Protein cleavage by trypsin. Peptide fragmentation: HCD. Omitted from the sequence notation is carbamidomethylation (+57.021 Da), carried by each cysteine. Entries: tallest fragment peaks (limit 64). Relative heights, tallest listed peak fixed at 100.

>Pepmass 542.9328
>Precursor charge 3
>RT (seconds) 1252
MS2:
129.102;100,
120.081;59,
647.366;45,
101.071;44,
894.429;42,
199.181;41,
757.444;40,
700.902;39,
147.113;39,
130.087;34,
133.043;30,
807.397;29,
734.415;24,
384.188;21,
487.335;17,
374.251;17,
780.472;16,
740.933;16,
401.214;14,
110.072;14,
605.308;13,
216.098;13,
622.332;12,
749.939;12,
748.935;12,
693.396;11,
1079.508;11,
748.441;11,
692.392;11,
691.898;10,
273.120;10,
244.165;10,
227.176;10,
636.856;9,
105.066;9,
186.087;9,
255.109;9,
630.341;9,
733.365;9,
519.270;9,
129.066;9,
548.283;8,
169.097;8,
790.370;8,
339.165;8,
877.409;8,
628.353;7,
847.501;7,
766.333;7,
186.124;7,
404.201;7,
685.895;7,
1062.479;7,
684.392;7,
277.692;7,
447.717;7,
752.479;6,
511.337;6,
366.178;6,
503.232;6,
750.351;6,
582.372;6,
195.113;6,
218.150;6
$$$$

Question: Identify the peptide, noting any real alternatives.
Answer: KGSQFGQSCCLRAK (confidence 0.99)

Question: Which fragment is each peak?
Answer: 147.113 is y1, 218.150 is y2, 374.251 is y3, 487.335 is y4, 647.366 is y5, 807.397 is y6, 404.201 is y6^2, 894.429 is y7, 447.717 is y7^2, 1079.508 is y9, 186.124 is b2, 401.214 is b4, 548.283 is b5, 605.308 is b6, 733.365 is b7, 129.102 is y1-H2O, 130.087 is y1-NH3, 630.341 is y5-NH3, 790.370 is y6-NH3, 877.409 is y7-NH3, 503.232 is y8-NH3^2, 1062.479 is y9-NH3, 169.097 is b2-NH3, 384.188 is b4-NH3, 186.087 is int. GQ, 216.098 is int. SQ, 255.109 is int. GSQ-H2O, 273.120 is int. GSQ, 101.071 is imm. Q, 120.081 is imm. F, 133.043 is imm. C(cam)

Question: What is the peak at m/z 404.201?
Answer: What appears at m/z 404.201 is y6^2, namely the last 6 residues (CCLRAK), charge 2+.

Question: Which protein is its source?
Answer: Bifunctional glutamate/proline--tRNA ligase (Eprs1, Q8CGC7), residues 328 to 341.

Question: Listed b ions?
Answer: b2, b4, b5, b6 and b7.